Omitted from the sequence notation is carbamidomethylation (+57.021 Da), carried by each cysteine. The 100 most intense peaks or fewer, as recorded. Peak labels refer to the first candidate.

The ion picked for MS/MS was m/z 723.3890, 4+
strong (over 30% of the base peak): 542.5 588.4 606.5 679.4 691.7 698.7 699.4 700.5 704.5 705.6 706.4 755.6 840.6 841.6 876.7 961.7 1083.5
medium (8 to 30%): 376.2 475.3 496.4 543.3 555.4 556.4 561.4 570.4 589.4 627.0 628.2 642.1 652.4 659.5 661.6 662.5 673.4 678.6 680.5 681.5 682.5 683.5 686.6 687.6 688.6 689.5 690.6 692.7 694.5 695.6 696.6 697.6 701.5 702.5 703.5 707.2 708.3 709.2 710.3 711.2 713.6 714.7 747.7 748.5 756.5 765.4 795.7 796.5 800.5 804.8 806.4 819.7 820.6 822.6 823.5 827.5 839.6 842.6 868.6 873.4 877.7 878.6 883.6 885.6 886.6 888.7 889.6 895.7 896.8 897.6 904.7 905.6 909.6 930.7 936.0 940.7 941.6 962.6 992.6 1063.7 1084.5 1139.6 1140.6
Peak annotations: 376.2 = y3 | 475.3 = y4 | 542.5 = y10(2+) | 555.4 = b5 | 556.4 = b5 13C | 588.4 = y5 | 589.4 = y5 13C | 606.5 = y11(2+) | 652.4 = b6 | 691.7 = b13(2+) | 698.7 = y13(2+) | 755.6 = y14(2+) | 765.4 = b7 | 822.6 = b8 | 840.6 = b16(2+) | 876.7 = y16(2+) | 904.7 = b17(2+) | 909.6 = b9 | 1063.7 = y20(2+) | 1083.5 = y10 | 1084.5 = y10 13C | 1139.6 = b11 | 1140.6 = b11 13C
Leading candidate: LLLTNPLGSTELELNAQPGNVQLVDNK
How sure: firm, 99%
PTMs: none | Monoisotopic mass: 2889.5448 Da | Explained intensity: 33% | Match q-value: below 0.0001 | Order taken from the database: L1-N5, T10-E11, L12-E13, N15-A16, P18-Q22, D25-K27

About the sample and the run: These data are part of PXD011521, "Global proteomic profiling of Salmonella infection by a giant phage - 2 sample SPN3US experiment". Proteins were cut into peptides with trypsin. Analysis was carried out on LTQ Orbitrap Velos. Low-resolution MS/MS; allow 0.5 m/z on fragment masses.